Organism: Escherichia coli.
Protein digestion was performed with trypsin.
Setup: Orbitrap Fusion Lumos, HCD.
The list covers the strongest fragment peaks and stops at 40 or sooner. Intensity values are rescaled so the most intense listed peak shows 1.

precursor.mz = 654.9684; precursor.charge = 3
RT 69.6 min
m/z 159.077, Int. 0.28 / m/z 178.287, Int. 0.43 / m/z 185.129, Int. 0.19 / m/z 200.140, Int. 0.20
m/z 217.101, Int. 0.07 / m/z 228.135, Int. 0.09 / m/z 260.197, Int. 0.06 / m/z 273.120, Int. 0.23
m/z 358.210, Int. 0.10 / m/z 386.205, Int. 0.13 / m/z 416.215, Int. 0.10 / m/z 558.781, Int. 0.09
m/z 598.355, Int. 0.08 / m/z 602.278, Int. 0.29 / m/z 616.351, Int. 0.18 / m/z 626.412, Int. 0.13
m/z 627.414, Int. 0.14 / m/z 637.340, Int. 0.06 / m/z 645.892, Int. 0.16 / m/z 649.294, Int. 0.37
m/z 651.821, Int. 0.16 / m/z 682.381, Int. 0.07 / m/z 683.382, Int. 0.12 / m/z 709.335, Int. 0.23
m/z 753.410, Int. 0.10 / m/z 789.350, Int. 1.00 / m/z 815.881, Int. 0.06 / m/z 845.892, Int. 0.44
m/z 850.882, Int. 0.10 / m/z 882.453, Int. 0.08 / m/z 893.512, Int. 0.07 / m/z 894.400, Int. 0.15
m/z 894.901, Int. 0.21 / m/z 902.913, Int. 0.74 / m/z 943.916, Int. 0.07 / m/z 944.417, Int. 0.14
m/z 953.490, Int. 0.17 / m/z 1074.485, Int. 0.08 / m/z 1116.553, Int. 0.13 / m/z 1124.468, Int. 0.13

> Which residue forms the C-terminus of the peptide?
K, lysine.

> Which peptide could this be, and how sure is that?
SANLC(cam)DWYAEHGPAMLK [99%]

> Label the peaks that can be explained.
789.350: y(13)^2, 902.913: y(15)^2, 845.892: y(14)^2, 649.294: p-NH3^3, 602.278: y(15)^3, 159.077: b(2), 273.120: b(3), 709.335: y(12)^2, 894.901: y(15)-NH3^2 iso1, 200.140: int(NL-CO), 616.351: y(6), 953.490: y(9), 651.821: y(11)^2, 894.400: y(15)-NH3^2, 1116.553: y(10), 386.205: b(4), 358.210: a(4), 753.410: y(7), 558.781: y(10)^2, 228.135: int(NL), 882.453: y(8), 260.197: y(2)